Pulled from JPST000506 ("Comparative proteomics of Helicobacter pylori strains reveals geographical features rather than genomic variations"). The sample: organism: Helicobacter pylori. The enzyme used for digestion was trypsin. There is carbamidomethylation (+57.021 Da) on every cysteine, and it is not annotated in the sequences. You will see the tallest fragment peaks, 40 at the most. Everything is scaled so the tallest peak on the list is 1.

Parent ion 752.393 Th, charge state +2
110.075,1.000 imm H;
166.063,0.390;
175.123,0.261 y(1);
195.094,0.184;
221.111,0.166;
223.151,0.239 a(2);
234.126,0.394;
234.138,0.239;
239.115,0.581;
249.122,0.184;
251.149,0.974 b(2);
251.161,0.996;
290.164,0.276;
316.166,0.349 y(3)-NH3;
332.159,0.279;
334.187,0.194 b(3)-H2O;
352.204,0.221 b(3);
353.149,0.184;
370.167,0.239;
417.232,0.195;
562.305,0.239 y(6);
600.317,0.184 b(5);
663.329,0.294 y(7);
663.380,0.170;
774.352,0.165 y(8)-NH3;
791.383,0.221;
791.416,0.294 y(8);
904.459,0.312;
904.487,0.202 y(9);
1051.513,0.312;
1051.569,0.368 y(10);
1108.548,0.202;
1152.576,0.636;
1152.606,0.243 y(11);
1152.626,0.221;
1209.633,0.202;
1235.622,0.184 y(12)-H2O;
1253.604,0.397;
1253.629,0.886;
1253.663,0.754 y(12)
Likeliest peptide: IHTTFIQTGTATGR
Confidence: 99%
Chemical formula: C65H106N20O21 | Bonds covered: 8 of 13 | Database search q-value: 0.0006 | Protein match: DNA polymerase I (polA, P56105) | Precursor neutral mass: 1502.771 Da | Order not shown by the fragments: I1-H2, G9-G13